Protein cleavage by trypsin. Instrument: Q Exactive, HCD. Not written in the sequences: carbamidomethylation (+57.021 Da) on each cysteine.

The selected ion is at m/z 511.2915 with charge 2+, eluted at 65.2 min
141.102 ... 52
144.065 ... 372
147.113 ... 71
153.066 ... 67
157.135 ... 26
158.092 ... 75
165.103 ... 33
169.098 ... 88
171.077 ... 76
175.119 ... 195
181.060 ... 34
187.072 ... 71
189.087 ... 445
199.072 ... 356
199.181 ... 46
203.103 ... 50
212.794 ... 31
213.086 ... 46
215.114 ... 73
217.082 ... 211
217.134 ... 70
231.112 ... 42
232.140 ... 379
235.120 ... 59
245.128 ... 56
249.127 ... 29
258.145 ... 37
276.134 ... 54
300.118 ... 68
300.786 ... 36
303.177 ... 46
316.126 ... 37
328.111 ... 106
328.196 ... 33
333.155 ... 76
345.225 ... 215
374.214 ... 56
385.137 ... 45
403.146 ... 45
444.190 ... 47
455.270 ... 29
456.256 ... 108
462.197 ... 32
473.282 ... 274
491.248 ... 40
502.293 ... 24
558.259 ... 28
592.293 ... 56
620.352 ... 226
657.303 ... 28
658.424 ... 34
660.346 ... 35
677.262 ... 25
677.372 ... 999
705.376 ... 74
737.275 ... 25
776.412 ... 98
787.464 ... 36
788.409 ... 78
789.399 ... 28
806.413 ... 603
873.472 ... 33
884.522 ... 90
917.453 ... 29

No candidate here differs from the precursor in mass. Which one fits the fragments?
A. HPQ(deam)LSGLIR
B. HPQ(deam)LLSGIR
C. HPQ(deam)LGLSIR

The answer is B. Matched b and y ions: 5 for A, 7 for B and 5 for C.

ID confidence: 0.90
Marked peaks:
- 158.092: y1-17
- 175.119: y1
- 235.120: b2
- 258.145: internal-LSG
- 328.196: y3-17
- 345.225: y3
- 502.293: parent-18^2
- 658.424: y6
- 660.346: b6-17
- 677.372: b6
- 787.464: y7
- 884.522: y8